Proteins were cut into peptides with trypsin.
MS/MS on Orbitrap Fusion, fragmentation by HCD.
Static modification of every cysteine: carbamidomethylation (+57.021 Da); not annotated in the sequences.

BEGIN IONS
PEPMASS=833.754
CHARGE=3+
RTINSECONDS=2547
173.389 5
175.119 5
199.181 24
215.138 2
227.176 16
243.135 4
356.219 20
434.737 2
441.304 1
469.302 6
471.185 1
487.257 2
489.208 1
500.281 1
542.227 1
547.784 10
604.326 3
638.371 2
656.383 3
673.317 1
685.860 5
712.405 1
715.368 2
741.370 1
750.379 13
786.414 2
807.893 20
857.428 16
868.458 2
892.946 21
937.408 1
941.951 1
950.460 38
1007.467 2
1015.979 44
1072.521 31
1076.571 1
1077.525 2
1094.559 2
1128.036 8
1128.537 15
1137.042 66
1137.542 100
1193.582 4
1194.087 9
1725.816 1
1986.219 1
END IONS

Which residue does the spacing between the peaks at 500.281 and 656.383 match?
The step is 156.102; arginine (R) has residue mass 156.101 and matches it.

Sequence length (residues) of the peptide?
It contains 21 residues.

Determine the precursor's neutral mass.
By the relation M = (m/z − 1.00728) × 3, M is 2498.240 Da.

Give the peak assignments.
175.12	y1
199.18	a2
215.14	internal-IE-CO
227.18	b2
243.14	internal-IE
356.22	b3
434.74	y7(2+)
469.30	b4
487.26	internal-IELM
500.28	y4
547.78	y9(2+)
604.33	y10(2+)
638.37	y5-H2O
656.38	y5
685.86	y11(2+)
715.37	b6
741.37	y12-H2O(2+)
750.38	y12(2+)
786.41	b7
807.89	y13(2+)
857.43	y14(2+)
868.46	y7
892.95	y15(2+)
941.95	y16-NH3(2+)
950.46	y16(2+)
1007.47	y17-NH3(2+)
1015.98	y17(2+)
1072.52	y18(2+)
1077.53	y9-NH3
1094.56	y9
1128.04	y19-H2O(2+)
1128.54	y19-NH3(2+)
1137.04	y19(2+)
1137.54	y19(2+) iso1
1193.58	y20(2+)
1194.09	y20(2+) iso1

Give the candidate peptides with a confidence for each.
- IIELMDAVDEYIPEPDRPLDR (prob. 99%)

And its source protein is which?
Elongation factor Tu (tuf, A0A0D8FWX0), residues 190 to 210.

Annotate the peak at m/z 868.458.
m/z 868.458 represents y7, namely the last 7 residues (PDRPLDR), charge 1+.

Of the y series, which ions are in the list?
y1, y4, y5, y7, y9, y10, y11, y12, y13, y14, y15, y16, y17, y18, y19 and y20.